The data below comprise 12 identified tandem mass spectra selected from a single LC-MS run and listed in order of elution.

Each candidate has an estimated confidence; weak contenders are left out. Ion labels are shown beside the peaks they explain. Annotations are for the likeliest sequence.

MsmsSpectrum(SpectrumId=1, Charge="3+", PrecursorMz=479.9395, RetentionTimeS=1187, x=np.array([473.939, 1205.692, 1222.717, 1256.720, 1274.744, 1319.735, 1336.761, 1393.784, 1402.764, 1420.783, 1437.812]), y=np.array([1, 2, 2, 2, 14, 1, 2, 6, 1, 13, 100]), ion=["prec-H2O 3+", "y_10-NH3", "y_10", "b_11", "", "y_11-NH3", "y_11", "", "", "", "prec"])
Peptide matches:
1. TNTKGKRRGTRY (prob. 90%)

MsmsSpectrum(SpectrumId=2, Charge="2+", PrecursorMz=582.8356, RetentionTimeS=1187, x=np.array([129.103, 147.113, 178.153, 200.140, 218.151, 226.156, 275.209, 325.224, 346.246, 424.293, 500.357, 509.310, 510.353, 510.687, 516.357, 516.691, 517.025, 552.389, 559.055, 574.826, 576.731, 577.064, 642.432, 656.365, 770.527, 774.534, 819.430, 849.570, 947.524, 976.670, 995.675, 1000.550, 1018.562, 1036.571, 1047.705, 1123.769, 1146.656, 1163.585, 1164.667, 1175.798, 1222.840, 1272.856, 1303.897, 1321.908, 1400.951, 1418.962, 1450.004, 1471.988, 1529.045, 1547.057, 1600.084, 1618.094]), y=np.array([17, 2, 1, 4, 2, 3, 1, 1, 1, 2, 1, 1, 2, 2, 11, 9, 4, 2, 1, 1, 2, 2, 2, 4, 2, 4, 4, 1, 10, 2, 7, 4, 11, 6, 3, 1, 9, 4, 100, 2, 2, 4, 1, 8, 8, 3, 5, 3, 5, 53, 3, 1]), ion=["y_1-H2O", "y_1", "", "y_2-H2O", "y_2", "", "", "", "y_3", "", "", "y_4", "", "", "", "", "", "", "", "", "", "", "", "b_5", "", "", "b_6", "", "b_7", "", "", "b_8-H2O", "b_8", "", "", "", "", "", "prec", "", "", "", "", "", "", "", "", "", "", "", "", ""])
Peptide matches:
1. RAYHKYKAK (prob. 90%)

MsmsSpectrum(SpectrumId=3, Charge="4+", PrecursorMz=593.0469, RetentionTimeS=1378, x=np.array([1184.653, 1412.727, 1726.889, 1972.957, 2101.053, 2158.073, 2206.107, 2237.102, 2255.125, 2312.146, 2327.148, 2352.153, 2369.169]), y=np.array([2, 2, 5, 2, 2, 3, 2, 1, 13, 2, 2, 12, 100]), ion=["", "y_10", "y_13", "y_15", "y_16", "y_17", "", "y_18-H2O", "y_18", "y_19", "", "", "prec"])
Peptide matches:
1. GGPGKMDKGEHRQERRDRPY (prob. 90%)

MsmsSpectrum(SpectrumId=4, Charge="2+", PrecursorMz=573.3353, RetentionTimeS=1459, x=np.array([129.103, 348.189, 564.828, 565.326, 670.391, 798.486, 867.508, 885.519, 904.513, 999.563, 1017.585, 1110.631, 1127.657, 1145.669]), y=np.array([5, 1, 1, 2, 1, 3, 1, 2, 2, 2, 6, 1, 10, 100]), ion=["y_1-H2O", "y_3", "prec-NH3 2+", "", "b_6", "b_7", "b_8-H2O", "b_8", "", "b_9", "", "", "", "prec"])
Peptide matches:
1. RLAELSKSNK (prob. 90%)

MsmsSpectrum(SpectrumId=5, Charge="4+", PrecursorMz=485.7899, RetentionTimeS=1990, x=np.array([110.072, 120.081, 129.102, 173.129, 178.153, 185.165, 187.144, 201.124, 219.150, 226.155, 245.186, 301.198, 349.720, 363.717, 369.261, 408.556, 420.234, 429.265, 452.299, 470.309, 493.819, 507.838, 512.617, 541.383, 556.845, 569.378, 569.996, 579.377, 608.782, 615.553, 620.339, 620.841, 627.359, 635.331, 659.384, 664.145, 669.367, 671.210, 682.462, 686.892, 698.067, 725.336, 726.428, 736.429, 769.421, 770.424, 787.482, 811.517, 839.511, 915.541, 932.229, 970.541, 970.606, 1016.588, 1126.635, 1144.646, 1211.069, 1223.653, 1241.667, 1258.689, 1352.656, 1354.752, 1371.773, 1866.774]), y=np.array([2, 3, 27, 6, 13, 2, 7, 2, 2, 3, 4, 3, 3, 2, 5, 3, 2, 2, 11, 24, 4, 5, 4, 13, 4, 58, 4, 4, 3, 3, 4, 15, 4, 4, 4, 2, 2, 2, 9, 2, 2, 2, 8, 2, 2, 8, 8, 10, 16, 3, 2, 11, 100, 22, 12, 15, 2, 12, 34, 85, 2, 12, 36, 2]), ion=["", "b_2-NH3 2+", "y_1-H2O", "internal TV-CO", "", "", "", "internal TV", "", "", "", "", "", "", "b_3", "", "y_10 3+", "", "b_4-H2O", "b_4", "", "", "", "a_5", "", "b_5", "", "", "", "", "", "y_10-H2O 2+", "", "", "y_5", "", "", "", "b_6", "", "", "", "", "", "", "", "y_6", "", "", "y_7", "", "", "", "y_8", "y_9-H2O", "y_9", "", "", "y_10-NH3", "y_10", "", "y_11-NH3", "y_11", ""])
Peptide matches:
1. RVLTVINQTQKENLRK (prob. 99%)

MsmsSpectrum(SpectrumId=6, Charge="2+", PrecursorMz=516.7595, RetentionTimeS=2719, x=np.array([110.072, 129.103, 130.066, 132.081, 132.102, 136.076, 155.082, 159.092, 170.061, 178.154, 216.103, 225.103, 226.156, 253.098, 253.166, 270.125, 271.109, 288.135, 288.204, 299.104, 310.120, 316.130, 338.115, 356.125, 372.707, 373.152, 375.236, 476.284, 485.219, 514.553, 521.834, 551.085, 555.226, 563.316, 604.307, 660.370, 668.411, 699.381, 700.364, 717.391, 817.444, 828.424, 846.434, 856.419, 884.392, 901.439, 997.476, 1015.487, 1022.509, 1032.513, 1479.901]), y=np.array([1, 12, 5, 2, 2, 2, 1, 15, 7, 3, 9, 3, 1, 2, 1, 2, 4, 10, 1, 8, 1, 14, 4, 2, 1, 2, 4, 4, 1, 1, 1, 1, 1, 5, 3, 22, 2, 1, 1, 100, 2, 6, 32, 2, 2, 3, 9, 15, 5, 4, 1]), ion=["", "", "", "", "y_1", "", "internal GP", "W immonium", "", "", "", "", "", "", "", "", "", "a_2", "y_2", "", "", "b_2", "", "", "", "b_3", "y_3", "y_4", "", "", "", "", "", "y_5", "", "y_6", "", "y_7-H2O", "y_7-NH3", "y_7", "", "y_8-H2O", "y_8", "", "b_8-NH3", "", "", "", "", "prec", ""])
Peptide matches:
1. WEGPSTSRI (prob. 99%)

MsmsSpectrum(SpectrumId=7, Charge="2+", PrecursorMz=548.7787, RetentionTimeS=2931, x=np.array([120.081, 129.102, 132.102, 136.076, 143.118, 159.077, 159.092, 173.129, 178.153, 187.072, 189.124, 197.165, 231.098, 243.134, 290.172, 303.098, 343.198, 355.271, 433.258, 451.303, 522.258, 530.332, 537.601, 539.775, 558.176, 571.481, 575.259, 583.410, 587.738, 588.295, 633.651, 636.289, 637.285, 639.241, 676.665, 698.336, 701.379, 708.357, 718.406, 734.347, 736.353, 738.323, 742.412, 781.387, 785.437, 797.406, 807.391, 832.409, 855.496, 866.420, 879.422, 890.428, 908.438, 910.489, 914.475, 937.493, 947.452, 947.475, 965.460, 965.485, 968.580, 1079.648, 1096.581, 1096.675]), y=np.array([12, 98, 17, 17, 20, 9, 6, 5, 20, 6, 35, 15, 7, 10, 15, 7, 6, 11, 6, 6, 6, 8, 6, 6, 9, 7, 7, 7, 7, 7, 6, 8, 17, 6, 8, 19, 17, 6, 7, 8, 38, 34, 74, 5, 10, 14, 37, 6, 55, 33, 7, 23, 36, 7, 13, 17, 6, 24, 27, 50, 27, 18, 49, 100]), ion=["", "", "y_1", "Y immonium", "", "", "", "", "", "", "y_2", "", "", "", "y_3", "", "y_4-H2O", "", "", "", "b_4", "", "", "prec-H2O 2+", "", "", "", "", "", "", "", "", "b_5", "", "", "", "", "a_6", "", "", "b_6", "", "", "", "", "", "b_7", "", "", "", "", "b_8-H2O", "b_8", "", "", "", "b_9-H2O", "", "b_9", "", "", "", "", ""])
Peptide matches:
1. KEYTDVATGI (prob. 99%)

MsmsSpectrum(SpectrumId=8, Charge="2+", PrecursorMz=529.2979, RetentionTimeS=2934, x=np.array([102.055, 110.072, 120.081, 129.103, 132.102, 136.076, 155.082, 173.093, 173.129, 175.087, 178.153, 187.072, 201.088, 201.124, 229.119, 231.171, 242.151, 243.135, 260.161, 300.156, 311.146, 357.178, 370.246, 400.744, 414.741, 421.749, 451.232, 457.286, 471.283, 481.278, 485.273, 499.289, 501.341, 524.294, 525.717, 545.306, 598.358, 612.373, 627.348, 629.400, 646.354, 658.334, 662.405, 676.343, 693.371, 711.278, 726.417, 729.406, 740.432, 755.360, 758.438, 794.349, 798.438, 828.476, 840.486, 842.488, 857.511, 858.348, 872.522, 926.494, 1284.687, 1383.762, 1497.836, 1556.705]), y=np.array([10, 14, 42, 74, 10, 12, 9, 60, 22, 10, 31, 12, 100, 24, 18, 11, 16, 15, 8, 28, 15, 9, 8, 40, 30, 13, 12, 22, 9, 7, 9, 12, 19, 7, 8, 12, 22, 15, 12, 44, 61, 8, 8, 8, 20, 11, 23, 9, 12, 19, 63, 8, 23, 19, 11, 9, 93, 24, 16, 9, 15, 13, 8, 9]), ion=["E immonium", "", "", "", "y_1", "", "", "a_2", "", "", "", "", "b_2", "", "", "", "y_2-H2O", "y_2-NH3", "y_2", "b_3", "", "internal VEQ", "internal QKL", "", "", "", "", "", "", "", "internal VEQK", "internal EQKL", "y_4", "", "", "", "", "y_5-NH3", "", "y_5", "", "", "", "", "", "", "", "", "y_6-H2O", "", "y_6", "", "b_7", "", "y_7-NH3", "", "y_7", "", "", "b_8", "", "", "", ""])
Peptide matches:
1. AEVEQKLQL (prob. 99%)

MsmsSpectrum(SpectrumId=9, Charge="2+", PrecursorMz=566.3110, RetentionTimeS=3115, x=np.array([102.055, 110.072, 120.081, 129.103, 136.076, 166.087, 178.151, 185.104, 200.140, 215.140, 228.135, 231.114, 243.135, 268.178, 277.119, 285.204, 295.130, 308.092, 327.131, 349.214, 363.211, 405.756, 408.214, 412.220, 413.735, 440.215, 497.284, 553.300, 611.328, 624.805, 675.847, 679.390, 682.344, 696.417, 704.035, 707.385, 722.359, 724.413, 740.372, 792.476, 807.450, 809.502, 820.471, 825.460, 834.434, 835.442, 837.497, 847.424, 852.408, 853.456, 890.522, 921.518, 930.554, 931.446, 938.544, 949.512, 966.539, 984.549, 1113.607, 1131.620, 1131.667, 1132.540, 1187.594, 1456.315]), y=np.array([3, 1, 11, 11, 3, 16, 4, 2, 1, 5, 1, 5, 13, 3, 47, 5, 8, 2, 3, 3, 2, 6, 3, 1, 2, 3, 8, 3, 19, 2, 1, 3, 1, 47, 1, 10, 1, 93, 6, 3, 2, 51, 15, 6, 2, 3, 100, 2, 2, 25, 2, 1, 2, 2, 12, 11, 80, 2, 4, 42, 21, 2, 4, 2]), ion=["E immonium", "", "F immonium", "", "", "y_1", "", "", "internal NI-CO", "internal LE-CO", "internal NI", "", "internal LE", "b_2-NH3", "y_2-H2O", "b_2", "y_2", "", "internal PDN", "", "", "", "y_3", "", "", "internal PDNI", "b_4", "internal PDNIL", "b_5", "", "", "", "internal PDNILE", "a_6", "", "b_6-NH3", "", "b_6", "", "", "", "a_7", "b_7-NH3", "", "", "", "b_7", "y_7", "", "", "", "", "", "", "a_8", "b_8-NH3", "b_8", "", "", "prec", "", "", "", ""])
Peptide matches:
1. KRPDNILEF (prob. 99%)

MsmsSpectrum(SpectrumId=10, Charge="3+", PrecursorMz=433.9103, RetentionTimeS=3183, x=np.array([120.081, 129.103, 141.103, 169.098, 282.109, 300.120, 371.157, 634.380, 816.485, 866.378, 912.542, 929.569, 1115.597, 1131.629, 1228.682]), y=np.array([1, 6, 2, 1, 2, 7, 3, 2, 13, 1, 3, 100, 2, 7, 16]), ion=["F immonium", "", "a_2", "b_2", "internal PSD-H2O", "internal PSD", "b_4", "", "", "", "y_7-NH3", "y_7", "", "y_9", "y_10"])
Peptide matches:
1. APSDPRLRQFL (prob. 90%)

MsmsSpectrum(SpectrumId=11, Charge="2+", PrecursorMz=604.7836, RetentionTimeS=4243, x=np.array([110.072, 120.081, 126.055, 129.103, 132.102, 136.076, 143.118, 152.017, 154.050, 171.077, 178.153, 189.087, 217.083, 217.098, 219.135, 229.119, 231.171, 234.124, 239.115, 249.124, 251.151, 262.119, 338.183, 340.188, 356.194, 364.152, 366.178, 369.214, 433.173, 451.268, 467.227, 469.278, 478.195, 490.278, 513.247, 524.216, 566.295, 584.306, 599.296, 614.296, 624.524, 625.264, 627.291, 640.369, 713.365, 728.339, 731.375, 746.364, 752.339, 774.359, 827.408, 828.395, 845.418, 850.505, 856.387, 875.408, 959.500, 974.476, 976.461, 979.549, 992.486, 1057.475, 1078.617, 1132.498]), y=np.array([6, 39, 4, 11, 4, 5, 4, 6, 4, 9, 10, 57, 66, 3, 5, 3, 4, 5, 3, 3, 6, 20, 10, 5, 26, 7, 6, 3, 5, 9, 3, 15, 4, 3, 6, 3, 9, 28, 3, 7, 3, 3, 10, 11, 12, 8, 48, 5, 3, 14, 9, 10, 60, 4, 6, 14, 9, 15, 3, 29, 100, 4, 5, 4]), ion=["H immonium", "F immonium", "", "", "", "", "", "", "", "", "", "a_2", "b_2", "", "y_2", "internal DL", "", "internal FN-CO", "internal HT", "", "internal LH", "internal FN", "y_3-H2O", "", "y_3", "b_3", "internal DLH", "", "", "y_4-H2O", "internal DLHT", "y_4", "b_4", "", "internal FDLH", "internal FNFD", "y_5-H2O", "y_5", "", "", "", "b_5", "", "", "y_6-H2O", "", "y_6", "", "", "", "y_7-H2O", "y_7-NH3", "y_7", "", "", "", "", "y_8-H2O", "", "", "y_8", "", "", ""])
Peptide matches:
1. SEFNFDLHTV (prob. 99%)

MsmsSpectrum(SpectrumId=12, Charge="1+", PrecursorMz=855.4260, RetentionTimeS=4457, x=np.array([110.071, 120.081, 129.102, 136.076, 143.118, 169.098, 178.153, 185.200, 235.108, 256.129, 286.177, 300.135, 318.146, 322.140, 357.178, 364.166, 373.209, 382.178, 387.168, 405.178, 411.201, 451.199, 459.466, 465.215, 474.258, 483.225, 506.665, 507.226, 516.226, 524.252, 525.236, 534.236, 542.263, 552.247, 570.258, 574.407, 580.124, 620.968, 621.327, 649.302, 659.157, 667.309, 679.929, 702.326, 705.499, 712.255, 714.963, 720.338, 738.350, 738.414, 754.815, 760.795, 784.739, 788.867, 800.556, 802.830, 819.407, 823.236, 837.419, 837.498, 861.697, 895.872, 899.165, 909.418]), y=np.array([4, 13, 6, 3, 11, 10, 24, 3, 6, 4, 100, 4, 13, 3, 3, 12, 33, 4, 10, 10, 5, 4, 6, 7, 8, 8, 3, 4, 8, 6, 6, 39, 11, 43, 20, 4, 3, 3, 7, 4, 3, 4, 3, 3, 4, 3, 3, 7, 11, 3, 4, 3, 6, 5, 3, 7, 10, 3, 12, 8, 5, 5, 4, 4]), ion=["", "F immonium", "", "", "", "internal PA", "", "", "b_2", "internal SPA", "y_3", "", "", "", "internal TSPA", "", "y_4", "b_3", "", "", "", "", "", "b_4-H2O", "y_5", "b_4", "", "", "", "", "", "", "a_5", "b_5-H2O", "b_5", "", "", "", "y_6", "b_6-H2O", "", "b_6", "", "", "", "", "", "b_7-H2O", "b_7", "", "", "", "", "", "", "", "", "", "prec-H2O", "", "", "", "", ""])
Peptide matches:
1. FSFTSPAV (prob. 99%)

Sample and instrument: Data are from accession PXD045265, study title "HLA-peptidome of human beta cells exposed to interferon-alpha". The biological material was derived from Homo sapiens. Recorded for this sample: strain: ECN90 beta-cell line; material: pancreatic beta cells; treatment: interferon-alpha; fraction: odd HPLC fractions pool. No enzymatic digestion preceded the measurement of these peptides. Measurements were performed with Q Exactive HF as the instrument.